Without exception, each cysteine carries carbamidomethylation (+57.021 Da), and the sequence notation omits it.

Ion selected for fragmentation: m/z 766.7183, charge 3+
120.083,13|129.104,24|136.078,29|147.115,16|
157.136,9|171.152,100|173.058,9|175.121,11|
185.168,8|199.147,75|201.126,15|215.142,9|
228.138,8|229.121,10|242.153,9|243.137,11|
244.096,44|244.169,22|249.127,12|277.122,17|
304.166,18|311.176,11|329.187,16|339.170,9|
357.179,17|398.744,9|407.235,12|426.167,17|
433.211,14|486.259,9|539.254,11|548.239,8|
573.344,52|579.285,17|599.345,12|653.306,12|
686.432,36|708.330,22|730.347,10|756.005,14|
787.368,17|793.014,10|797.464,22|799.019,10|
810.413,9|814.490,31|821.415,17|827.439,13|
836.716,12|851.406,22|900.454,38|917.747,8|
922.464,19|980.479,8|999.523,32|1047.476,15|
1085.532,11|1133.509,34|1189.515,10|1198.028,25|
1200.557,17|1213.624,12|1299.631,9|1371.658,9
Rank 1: TIRDEN(deam)GIVVDYTIEGDYPK (good, 95%)
Molecular formula: C101H156N24O37; Share of listed intensity explained: 28%; Cleavages seen: 14 of 19; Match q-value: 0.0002; Precursor neutral mass: 2297.133 Da; Stretches of unproven order: T1-I2, R3-N6, G16-D17
Interpreted peaks:
129.104  y1-H2O
136.078  Y immonium
147.115  y1
215.142  b2
244.169  y2
407.235  y3
579.285  y5
708.330  y6
730.347  b6
787.368  b7
821.415  y7
900.454  b8
922.464  y8
999.523  b9
1085.532  y9
1200.557  y10
1213.624  b11
1299.631  y11

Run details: Recorded for this sample: material: bacterial cells; medium: meat simulation medium; time: exponential growth phase. Digestion: trypsin. Instrument and fragmentation method: Q Exactive HF-X, HCD.